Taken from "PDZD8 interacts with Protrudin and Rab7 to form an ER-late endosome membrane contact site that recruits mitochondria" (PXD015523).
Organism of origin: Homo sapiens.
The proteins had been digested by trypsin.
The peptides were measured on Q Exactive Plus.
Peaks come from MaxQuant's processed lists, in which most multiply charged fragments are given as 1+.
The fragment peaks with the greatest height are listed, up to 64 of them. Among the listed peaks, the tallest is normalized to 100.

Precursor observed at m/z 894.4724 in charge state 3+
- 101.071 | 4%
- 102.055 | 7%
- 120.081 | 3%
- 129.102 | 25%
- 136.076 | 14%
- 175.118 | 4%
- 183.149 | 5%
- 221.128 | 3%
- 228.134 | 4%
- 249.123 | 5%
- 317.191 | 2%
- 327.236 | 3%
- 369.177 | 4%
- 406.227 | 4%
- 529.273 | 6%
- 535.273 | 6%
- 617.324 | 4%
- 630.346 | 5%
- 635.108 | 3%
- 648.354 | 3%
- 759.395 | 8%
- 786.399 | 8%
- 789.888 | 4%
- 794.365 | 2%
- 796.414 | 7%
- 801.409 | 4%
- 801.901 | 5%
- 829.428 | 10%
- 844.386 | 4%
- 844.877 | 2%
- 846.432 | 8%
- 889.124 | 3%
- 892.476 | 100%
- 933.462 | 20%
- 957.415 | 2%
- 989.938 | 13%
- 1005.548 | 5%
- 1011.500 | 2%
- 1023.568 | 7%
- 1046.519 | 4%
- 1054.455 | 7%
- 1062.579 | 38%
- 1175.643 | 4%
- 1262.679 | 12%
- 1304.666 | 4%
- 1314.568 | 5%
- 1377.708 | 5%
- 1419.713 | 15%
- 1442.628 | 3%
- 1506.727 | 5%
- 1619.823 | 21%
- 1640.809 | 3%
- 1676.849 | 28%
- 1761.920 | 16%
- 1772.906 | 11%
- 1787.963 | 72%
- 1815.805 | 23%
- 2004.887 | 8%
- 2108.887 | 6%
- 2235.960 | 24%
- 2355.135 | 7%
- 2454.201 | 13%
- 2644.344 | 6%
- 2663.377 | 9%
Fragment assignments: y4+ at 406.227, y5+ +E at 535.273, y6+ +L at 648.354, y8+ +PF at 892.476, y9+ +I at 1005.548, y10+ +G at 1062.579, y11+ +L at 1175.643, y12+ +S at 1262.679, y13+ +D at 1377.708, y22+ at 2355.135, y23+ +V at 2454.201, b3+ +KVV at 327.236, b8+ at 829.428, b11++ +KEF at 617.324, b12+ +A at 1304.666, b13+ +D at 1419.713, b14+ +S at 1506.727, b15+ +L at 1619.823, b16+ +G at 1676.849, y1-H2O+ at 129.102, y6-H2O+ at 630.346, y15-NH3++ at 789.888, b15-H2O++ at 801.409, b15-NH3++ at 801.901, b17-NH3+ at 1772.906, E immonium at 102.055, F immonium at 120.081
Match: KVVDNTTAKEFADSLGIPFLETSAK, probability 99%
Modified residues: none | Monoisotopic mass: 2680.3960 Da | Intensity explained: 51% | Cleavages seen: 13 of 24 | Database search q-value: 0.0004 | Measured neutral mass: 2680.395 Da | Order not shown by the fragments: K1-V2, D4-A8, K9-F11, P18-F19, T22-K25